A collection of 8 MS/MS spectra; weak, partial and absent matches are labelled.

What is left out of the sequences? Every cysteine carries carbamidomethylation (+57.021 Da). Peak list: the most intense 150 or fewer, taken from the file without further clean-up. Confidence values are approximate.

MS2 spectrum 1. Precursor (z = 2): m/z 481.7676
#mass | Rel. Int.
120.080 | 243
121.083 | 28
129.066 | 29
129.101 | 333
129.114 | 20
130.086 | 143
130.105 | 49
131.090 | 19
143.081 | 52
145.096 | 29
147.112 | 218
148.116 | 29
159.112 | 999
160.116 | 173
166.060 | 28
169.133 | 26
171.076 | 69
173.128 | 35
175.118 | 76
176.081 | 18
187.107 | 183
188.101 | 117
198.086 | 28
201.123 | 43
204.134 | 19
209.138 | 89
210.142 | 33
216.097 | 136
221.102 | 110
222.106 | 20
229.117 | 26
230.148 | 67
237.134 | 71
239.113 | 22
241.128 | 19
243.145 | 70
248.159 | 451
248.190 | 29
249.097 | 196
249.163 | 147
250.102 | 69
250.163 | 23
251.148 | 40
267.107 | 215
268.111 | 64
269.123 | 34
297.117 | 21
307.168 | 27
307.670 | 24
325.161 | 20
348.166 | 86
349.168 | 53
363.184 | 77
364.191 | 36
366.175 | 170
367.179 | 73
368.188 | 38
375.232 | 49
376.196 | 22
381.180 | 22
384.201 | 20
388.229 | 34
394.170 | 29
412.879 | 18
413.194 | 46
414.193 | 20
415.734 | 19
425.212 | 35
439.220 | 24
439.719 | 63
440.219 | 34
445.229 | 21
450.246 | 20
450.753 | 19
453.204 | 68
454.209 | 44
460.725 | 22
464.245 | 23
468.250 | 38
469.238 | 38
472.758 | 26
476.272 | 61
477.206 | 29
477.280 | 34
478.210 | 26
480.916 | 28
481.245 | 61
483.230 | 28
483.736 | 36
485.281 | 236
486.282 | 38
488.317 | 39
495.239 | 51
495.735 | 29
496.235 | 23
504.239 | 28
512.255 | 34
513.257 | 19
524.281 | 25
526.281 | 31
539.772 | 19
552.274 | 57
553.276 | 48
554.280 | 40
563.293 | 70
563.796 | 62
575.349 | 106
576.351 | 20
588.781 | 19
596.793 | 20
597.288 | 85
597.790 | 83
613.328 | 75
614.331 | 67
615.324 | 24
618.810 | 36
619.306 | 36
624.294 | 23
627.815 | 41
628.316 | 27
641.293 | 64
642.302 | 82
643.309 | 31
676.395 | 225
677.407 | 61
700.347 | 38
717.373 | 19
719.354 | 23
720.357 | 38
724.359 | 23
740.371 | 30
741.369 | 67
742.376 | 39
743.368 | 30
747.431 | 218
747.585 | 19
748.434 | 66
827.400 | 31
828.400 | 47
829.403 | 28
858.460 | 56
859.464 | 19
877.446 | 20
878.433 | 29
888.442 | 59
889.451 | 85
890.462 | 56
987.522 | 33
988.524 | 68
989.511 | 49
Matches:
  NTATSLSLR | 90%
Calculated mass: 961.5193 Da
Matched intensity: 12%
Cleavages seen: 6 of 8
Protein: VWFA domain-containing protein (vwa-8, Q19346)
Residues: 607-615
Matched peaks: 676.395 y6, 747.431 y7, 216.097 b2, 188.101 a2, 575.349 y5, 175.118 y1, 748.434 y7 isotope, 375.232 y3, 488.317 y4, 269.123 b3-18, 198.086 b2-18, 472.758 precursor-18^2+, 129.114 imm(R), 576.351 y5 isotope, 415.734 y8-18^2+

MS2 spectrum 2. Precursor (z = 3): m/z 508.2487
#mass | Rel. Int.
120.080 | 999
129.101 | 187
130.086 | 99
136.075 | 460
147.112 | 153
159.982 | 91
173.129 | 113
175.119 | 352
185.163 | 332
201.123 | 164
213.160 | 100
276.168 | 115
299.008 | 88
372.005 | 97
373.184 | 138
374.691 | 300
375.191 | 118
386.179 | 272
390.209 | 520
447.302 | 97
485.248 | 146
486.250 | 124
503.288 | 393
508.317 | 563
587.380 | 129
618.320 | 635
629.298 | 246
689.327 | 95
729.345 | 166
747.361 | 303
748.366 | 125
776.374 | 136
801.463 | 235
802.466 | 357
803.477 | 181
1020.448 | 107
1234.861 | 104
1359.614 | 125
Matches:
  TFHVSGFEDLNTR | 99%
Calculated mass: 1521.7212 Da
Matched intensity: 52%
Cleavages seen: 9 of 12
Protein: Transmembrane matrix receptor MUP-4 (mup-4, Q21281)
Residues: 595-607
Matched peaks: 120.080 imm(F), 618.320 y5, 390.209 y3, 503.288 y4, 175.119 y1, 747.361 y6, 386.179 b3, 629.298 b6, 729.345 y6-18, 485.248 b4, 373.184 y3-17, 776.374 b7, 748.366 y6 isotope, 276.168 y2, 1020.448 b9

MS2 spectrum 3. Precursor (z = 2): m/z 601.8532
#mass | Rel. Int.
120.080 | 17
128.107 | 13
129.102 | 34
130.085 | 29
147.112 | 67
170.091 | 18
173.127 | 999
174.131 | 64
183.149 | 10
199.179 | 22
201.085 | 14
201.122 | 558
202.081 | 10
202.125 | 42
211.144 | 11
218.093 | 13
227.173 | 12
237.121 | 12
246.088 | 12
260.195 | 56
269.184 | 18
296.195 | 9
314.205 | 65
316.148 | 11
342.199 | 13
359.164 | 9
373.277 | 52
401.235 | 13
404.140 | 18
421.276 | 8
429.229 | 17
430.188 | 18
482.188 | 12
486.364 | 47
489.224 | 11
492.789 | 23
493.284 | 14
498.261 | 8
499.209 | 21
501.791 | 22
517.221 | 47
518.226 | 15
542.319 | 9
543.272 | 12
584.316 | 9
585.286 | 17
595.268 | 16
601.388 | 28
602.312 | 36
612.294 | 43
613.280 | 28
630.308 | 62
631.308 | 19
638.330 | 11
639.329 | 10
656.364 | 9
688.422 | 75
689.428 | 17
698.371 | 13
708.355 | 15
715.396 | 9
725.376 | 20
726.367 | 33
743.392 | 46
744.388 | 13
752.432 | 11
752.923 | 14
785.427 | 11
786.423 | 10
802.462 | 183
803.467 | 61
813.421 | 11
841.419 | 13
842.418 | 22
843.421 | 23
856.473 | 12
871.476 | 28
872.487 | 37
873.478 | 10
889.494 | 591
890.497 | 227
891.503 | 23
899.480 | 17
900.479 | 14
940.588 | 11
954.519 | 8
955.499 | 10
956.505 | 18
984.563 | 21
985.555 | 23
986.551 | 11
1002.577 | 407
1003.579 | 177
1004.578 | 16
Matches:
  SLLSNSDLLLK | 99%
Calculated mass: 1201.6918 Da
Matched intensity: 81%
Cleavages seen: 8 of 10
Protein: Zygote defective protein 9 (zyg-9, G5EEM5)
Residues: 681-691
Matched peaks: 173.127 a2, 889.494 y8, 201.122 b2, 1002.577 y9, 890.497 y8 isotope, 802.462 y7, 1003.579 y9 isotope, 688.422 y6, 147.112 y1, 314.205 b3, 174.131 a2 isotope, 803.467 y7 isotope, 260.195 y2, 373.277 y3, 486.364 y4, 202.125 b2 isotope, 129.102 y1-18, 130.085 y1-17, 871.476 y8-18, 891.503 y8 2nd isotope, 985.555 y9-17, 492.789 y9-18^2+, 199.179 int(LL-28), 501.791 y9^2+, 984.563 y9-18, 430.188 int(NSDL), 404.140 int(SNSD), 429.229 int(SDLL), 585.286 b6-17, 689.428 y6 isotope, 1004.578 y9 2nd isotope, 493.284 y9-17^2+, 401.235 b4, 342.199 int(DLL), 227.173 int(LL), 316.148 int(SDL), 986.551 y9-17 isotope, 785.427 y7-17, 202.081 int(SN), 296.195 b3-18, 498.261 b5-17

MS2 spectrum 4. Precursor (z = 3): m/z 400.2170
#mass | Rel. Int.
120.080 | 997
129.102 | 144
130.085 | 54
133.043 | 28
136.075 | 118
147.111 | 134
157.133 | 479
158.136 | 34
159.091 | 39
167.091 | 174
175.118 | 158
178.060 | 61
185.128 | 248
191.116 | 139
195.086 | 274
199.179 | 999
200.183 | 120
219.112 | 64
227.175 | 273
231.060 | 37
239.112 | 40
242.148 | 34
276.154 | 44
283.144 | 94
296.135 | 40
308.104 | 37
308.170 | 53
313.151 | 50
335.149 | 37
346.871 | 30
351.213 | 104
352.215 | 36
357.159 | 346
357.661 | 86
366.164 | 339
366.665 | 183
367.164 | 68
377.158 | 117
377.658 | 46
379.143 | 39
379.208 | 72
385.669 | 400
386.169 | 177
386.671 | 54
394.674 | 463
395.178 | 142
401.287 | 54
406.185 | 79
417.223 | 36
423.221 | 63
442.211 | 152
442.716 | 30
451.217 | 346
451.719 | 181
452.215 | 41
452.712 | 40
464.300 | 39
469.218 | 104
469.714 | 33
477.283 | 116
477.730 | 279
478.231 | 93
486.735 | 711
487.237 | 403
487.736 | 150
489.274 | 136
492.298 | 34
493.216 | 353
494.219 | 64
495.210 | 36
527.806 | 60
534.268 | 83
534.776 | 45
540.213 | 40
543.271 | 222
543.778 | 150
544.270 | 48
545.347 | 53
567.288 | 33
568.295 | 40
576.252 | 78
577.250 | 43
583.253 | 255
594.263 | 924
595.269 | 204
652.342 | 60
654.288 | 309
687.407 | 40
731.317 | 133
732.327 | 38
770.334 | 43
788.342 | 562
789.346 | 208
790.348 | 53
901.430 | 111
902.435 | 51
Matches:
  LLALGHTSACR | 99%
Calculated mass: 1197.6288 Da
Matched intensity: 71%
Cleavages seen: 9 of 10
Protein: Cleavage stimulation factor 50 kDa subunit (cpf-1, Q19864)
Residues: 388-398
Matched peaks: 199.179 a2, 594.263 y5, 486.735 y9^2+, 788.342 y7, 157.133 int(LA-28), 394.674 y7^2+, 487.237 y9^2+ isotope, 385.669 y7-18^2+, 493.216 y4, 357.159 y6-18^2+, 451.217 y8^2+, 366.164 y6^2+, 477.730 y9-18^2+, 195.086 int(GH), 227.175 b2, 185.128 int(LA), 789.346 y7 isotope, 595.269 y5 isotope, 366.665 y6^2+ isotope, 451.719 y8^2+ isotope, 386.169 y7-18^2+ isotope, 167.091 int(GH-28), 175.118 y1, 442.211 y8-18^2+, 487.736 y9^2+ 2nd isotope, 395.178 y7^2+ isotope, 731.317 y6, 200.183 a2 isotope, 901.430 y8, 478.231 y9-18^2+ isotope, 357.661 y6-18^2+ isotope, 534.268 y10-18^2+, 406.185 y3, 576.252 y5-18, 379.208 int(ALGH), 367.164 y6^2+ 2nd isotope, 494.219 y4 isotope, 386.671 y7-18^2+ 2nd isotope, 790.348 y7 2nd isotope, 308.170 int(LGH), 902.435 y8 isotope, 577.250 y5-18 isotope, 770.334 y7-18, 296.135 int(GHT), 239.112 int(HT), 732.327 y6 isotope, 335.149 y2, 242.148 int(ALG), 158.136 int(LA-28) isotope, 442.716 y8-18^2+ isotope, 133.043 imm(C(cam))

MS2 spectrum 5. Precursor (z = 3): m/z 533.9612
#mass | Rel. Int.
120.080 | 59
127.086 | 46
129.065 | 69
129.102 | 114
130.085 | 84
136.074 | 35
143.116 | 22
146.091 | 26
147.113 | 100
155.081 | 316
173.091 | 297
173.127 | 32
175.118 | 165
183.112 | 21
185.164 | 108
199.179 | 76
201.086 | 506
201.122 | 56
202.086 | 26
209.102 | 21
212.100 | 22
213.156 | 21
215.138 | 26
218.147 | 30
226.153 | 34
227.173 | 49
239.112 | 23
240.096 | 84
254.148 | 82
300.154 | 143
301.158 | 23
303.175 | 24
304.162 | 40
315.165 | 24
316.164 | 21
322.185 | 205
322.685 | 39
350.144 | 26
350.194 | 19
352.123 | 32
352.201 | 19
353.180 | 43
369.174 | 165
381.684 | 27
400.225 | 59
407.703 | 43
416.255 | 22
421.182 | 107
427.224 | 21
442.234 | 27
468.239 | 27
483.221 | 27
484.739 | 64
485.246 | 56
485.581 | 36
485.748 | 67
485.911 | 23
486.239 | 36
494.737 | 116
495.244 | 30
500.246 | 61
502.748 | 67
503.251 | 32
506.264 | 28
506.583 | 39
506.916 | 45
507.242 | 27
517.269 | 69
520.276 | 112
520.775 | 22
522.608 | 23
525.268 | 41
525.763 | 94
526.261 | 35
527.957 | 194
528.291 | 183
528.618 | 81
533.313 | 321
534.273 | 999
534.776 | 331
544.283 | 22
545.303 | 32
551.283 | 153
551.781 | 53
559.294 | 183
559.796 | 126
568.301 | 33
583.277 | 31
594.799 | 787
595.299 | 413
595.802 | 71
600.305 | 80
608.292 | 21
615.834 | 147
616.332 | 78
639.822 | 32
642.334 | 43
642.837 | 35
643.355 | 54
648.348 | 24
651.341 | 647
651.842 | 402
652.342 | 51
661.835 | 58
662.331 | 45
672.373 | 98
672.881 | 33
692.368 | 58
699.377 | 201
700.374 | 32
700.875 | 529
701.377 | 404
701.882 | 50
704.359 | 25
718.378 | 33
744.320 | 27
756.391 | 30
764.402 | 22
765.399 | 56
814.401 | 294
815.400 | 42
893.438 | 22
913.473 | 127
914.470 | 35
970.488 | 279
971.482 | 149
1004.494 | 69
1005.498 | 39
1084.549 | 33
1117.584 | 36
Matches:
  QQIIIEEDRNTIK | 90%
Calculated mass: 1598.8628 Da
Matched intensity: 14%
Cleavages seen: 5 of 12
Protein: Vacuolar protein sorting-associated protein 11 homolog (vps-11, Q09600)
Residues: 763-775
Matched peaks: 527.957 precursor-18^3+, 528.291 precursor-18^3+ isotope, 559.294 y9^2+, 615.834 y10^2+, 559.796 y9^2+ isotope, 129.102 y1-18, 147.113 y1, 672.373 y11^2+, 130.085 y1-17, 240.096 b2-17, 616.332 y10^2+ isotope, 1004.494 y8, 502.748 y8^2+, 661.835 b11-18^2+, 662.331 b11-18^2+ isotope, 353.180 b3-17, 1005.498 y8 isotope, 1117.584 y9, 718.378 b12-18^2+, 503.251 y8^2+ isotope, 239.112 b2-18, 352.201 b3-18

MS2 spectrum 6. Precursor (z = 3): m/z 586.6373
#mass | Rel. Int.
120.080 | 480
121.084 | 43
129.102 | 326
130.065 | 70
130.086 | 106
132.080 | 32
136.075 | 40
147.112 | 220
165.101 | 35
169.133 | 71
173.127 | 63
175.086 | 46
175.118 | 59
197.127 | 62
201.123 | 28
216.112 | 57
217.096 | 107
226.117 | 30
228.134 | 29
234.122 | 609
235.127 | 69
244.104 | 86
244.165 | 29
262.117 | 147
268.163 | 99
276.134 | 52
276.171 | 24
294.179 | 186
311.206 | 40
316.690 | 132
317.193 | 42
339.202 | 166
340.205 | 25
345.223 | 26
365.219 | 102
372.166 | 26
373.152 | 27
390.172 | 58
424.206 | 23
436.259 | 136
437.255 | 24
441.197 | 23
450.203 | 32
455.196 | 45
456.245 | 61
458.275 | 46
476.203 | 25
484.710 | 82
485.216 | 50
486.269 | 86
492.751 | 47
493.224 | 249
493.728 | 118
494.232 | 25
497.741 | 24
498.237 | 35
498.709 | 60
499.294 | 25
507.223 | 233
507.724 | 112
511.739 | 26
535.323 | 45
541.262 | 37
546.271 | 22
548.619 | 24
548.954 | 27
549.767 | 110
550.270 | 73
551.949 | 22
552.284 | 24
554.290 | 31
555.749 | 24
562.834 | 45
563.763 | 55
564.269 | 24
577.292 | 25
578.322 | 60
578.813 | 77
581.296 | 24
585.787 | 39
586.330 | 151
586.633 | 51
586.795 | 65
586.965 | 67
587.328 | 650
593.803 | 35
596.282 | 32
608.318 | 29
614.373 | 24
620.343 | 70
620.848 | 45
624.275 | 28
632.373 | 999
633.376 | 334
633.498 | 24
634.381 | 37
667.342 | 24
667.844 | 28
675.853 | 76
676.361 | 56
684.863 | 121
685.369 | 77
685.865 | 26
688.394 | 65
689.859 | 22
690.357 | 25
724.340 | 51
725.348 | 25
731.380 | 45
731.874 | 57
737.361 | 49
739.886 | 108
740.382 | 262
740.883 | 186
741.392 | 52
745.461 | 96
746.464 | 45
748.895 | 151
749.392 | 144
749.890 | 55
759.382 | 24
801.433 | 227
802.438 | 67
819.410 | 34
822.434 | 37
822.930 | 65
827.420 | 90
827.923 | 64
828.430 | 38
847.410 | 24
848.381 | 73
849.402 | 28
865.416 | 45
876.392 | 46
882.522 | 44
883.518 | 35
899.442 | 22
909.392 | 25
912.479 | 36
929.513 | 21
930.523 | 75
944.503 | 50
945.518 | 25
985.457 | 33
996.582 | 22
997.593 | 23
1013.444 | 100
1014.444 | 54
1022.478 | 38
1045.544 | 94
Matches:
  NFQEDKNHLPVAAFK | 99%
Calculated mass: 1756.8897 Da
Matched intensity: 62%
Cleavages seen: 13 of 14
Protein: Coatomer subunit alpha (copa-1, Q9N4H7)
Residues: 997-1011
Matched peaks: 632.373 y6, 234.122 a2, 120.080 imm(F), 633.376 y6 isotope, 129.102 y1-18, 740.382 y13-17^2+, 507.223 b8^2+, 147.112 y1, 294.179 y2, 740.883 y13-17^2+ isotope, 339.202 int(PVAA), 748.895 y13^2+, 262.117 b2, 749.392 y13^2+ isotope, 436.259 y4, 316.690 y6^2+, 684.863 y12^2+, 507.724 b8^2+ isotope, 739.886 y13-18^2+, 130.086 y1-17, 365.219 y3, 1013.444 b8, 268.163 y5^2+, 745.461 y7, 244.104 b2-18, 486.269 int(PVAAF), 685.369 y12^2+ isotope, 675.853 y12-18^2+, 848.381 a7, 169.133 int(PV-28), 620.343 y11^2+, 235.127 a2 isotope, 586.965 precursor^3+ isotope, 822.930 y14^2+ isotope, 197.127 int(PV), 498.709 b8-17^2+, 390.172 b3, 676.361 y12-18^2+ isotope, 563.763 b9^2+, 749.890 y13^2+ 2nd isotope, 1014.444 b8 isotope, 741.392 y13-17^2+ 2nd isotope, 276.134 int(FQ), 724.340 b13-17^2+, 586.633 precursor^3+, 876.392 b7, 535.323 y5, 562.834 y10^2+, 620.848 y11^2+ isotope, 746.464 y7 isotope, 882.522 y8, 121.084 imm(F) isotope, 317.193 y6^2+ isotope, 634.381 y6 2nd isotope, 822.434 y14^2+, 883.518 y8 isotope, 548.954 y14^3+ isotope, 373.152 b3-17, 685.865 y12^2+ 2nd isotope, 372.166 b3-18, 340.205 int(PVAA) isotope, 276.171 y2-18, 564.269 b9^2+ isotope, 548.619 y14^3+

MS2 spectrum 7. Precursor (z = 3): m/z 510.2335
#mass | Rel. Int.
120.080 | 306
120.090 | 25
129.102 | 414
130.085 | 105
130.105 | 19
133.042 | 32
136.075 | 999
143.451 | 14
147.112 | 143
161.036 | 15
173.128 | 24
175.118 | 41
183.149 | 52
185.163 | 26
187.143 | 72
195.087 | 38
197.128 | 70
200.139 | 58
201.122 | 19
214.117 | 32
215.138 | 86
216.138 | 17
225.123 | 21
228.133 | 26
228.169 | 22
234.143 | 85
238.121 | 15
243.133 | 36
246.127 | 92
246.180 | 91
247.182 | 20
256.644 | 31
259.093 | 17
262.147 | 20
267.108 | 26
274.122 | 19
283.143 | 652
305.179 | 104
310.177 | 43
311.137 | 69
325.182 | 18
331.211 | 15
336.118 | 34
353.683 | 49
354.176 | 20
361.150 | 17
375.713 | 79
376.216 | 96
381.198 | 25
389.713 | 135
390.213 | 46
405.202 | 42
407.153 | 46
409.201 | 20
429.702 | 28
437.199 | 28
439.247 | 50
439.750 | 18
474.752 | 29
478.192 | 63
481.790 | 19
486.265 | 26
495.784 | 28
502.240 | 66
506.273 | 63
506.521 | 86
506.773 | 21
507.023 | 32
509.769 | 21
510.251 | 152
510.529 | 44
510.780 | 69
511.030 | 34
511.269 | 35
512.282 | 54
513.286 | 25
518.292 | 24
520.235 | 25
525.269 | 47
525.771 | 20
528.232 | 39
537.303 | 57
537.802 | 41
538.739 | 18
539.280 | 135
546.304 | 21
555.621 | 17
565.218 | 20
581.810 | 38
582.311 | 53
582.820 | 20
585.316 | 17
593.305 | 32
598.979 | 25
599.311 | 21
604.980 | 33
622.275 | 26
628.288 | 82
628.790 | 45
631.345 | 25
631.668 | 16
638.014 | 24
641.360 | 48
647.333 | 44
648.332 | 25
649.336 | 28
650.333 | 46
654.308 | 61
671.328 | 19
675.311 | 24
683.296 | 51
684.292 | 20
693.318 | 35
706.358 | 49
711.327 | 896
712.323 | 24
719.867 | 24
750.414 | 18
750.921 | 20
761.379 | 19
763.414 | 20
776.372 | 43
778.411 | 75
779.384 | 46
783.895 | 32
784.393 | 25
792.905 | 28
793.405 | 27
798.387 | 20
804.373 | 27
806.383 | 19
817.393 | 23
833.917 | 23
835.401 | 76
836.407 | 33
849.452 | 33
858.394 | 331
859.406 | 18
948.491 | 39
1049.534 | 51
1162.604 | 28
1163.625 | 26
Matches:
  CLSLDEKYEESR | 50%
Matched peaks: 136.075 imm(Y), 246.127 a2, 628.288 y10^2+, 683.296 y5, 628.790 y10^2+ isotope, 175.118 y1, 528.232 y8^2+, 133.042 a1, 520.235 y4, 262.147 y2, 274.122 b2, 361.150 b3

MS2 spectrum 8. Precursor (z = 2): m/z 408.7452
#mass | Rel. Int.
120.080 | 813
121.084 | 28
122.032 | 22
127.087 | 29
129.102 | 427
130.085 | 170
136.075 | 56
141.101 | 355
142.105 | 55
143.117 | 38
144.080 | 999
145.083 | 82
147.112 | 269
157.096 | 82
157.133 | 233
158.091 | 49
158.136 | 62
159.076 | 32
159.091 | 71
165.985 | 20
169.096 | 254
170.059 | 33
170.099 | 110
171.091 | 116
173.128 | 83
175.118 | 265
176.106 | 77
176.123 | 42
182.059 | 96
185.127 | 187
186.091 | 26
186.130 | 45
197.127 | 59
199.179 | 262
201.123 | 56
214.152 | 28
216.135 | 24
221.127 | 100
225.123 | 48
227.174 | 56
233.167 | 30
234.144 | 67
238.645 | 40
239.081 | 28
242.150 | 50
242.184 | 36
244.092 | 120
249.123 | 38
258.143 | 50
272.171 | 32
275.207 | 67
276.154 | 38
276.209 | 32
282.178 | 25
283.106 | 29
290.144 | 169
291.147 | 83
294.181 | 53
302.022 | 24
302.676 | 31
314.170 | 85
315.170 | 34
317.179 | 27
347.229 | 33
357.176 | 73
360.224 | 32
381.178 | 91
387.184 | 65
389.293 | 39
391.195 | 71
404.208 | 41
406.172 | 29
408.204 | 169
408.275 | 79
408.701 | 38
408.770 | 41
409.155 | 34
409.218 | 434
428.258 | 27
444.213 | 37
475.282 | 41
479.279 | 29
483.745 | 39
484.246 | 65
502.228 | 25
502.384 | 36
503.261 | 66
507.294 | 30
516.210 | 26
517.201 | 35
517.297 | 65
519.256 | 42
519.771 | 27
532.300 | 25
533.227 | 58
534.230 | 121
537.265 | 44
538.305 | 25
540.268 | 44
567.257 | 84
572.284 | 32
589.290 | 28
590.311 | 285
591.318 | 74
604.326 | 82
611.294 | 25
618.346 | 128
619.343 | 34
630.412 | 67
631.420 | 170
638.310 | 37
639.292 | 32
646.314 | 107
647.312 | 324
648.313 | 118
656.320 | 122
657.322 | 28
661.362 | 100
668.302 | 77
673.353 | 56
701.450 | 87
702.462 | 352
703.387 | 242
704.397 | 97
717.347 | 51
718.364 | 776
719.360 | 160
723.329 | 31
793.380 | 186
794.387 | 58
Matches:
  LLDQLSK | 90%
Calculated mass: 815.4753 Da
Matched intensity: 13%
Cleavages seen: 5 of 6
Protein: Putative transcription elongation factor S-II (T24H10.1, P52652)
Residues: 31-37
Matched peaks: 129.102 y1-18, 590.311 y5, 147.112 y1, 199.179 a2, 130.085 y1-17, 591.318 y5 isotope, 234.144 y2, 227.174 b2, 475.282 y4, 347.229 y3, 216.135 y2-18

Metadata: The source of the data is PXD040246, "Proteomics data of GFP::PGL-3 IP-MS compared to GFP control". Source species: Caenorhabditis elegans. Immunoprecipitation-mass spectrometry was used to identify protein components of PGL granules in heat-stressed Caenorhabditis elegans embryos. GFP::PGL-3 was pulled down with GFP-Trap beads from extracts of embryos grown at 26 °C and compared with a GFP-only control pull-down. Recorded for this sample: material: embryos; treatment: heat stress (26 °C); extract: GFP-Trap immunoprecipitation. Cleavage enzyme: trypsin. The mass spectrometer used was Orbitrap Exploris 480, with HCD as the fragmentation method.